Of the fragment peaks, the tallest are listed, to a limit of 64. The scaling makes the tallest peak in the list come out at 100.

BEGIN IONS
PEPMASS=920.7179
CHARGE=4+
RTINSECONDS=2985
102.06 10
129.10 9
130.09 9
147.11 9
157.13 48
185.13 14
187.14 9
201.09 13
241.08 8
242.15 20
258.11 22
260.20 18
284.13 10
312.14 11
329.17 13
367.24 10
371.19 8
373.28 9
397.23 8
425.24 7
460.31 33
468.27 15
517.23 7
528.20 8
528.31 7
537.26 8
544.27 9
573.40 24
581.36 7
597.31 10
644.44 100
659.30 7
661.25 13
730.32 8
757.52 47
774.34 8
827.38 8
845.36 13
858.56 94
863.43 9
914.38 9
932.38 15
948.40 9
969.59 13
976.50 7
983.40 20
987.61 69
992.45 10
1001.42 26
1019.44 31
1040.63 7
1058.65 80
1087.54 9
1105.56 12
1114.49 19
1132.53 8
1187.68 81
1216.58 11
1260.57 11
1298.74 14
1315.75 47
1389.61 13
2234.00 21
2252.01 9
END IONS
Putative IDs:
1. AIGSGSEGADSSLQEQYNKDLTLQEAETIALSILK [0.99]
Mods: none; Calculated mass: 3678.8476 Da; Mass error: -1.4 ppm; Explained intensity: 78%; Precursor neutral mass: 3678.842 Da
Fragment matches:
y1+ 147.11
y2+ 260.20
y3+ 373.28
y3++ 187.14
y4+ 460.31
y5+ 573.40
y6+ 644.44
y7+ 757.52
y8+ 858.56
y9+ 987.61
y10+ 1058.65
y11+ 1187.68
y12+ 1315.75
b2+ 185.13
b3+ 242.15
b8+ 659.30
b10+ 845.36
b11+ 932.38
b12+ 1019.44
b13+ 1132.53
b14+ 1260.57
b15+ 1389.61
b22+ 2252.01
y1-H2O+ 129.10
y9-H2O+ 969.59
y10-H2O+ 1040.63
y12-NH3+ 1298.74
b11-H2O+ 914.38
b12-H2O+ 1001.42
b13-H2O+ 1114.49
b22-H2O+ 2234.00
a2+ 157.13
internal EA 201.09
internal QE 258.11
internal LQE 371.19
E immonium 102.06

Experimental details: The biological material was derived from Cucumis melo var. momordica. Conditions of this sample: material: phloem sap extracellular vesicles. The proteins were cleaved with trypsin. The instrument was TripleTOF 5600.